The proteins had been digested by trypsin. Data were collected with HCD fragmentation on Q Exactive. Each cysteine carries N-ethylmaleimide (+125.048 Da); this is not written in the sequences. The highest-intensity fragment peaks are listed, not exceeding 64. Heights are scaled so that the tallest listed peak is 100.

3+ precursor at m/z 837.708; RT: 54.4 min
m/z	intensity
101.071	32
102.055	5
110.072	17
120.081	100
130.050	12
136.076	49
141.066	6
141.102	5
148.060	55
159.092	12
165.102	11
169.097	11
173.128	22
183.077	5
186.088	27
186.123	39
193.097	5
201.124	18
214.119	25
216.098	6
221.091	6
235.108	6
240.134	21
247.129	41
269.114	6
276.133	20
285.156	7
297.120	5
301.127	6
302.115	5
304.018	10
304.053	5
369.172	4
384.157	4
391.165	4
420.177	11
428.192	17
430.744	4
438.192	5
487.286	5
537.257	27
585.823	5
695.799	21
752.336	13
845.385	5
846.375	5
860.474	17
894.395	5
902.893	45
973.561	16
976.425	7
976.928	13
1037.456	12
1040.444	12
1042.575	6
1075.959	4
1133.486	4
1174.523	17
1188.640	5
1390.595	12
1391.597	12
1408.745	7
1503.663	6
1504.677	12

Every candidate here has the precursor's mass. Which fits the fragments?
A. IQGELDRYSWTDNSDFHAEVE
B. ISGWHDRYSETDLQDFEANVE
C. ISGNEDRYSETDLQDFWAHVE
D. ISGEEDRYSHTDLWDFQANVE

ISGEEDRYSHTDLWDFQANVE, listed as D.

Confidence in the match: 0.99
What each peak is: 148.060 = y1; 247.129 = y2; 201.124 = b2; 1037.456 = b9; 1174.523 = b10; 1390.595 = b12; 695.799 = b12++; 1503.663 = b13; 752.336 = b13++; 845.385 = b14++; 902.893 = b15++; 976.425 = b16++; 1040.444 = b17++; 1075.959 = b18++; 130.050 = y1-H2O; 240.134 = b3-H2O; 369.172 = b4-H2O; 894.395 = b15-NH3++; 173.128 = a2; 186.088 = internal-AN; 186.123 = internal-NV-CO; 214.119 = internal-NV; 276.133 = internal-FQ; 285.156 = internal-ANV; 302.115 = internal-WD; 101.071 = immonium Q; 102.055 = immonium E; 110.072 = immonium H; 120.081 = immonium F; 136.076 = immonium Y; 159.092 = immonium W; 976.928 = b16++ 13C; 1391.597 = b12 13C